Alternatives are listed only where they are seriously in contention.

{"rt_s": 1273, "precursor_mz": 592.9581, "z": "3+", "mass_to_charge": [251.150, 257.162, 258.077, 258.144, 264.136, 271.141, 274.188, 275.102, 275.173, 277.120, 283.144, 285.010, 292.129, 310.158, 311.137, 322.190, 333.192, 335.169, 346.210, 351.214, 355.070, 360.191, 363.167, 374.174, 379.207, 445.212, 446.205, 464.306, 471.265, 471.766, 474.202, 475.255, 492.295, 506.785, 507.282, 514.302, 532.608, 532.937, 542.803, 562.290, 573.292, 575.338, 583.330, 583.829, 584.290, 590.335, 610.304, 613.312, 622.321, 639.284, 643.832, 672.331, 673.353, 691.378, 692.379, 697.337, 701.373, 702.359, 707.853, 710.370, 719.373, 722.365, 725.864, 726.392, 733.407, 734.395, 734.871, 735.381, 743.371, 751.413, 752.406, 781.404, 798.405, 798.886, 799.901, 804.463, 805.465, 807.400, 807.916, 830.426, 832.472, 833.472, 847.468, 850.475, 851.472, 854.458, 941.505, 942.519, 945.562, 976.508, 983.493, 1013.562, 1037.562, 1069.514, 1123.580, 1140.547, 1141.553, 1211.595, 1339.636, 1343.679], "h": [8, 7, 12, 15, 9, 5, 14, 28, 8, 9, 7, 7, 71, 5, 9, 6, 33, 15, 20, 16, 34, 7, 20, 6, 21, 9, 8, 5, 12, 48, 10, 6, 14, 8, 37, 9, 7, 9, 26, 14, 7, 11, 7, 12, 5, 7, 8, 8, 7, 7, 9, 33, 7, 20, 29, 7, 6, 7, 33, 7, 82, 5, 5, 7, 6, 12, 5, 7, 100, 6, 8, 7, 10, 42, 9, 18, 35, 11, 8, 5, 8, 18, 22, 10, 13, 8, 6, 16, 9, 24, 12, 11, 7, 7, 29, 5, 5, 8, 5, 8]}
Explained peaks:
mz,ion
257.162,y2-H2O
258.144,y2-NH3
264.136,a2
271.141,int QAA
275.102,b2-NH3
275.173,y2
277.120,int FE
283.144,int YF-CO
292.129,b2
311.137,int YF
335.169,a3
346.210,y3
360.191,y6 2+
363.167,b3
374.174,int PFE
474.202,b5-NH3
475.255,y4
562.290,y9 2+
622.321,y5
643.832,y10 2+
672.331,y11 2+
707.853,y12 2+
719.373,y6
743.371,y13 2+
798.405,y14-H2O 2+
798.886,y14-NH3 2+
807.400,y14 2+
847.468,y7
976.508,y8
1123.580,y9
1343.679,y11
Proposed sequence: YQAAGYFEKPFEAQK (0.99)
Mods: none | Error: +0.3 ppm | Cleavages seen: 13 of 14 | Observed mass: 1775.852 Da | Order taken from the database: Q14-K15

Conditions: The sample was taken from Myxococcus xanthus. Recorded for this sample: material: cells; treatment: biotin 100 µM and cephalexin 35 µg/ml; time: 4 h; medium: 1% CTT liquid medium; extract: streptavidin enrichment of biotinylated proteins, on-bead tryptic digest. The protease here was trypsin. MS2 spectra: HCD, acquired on Orbitrap Exploris 480.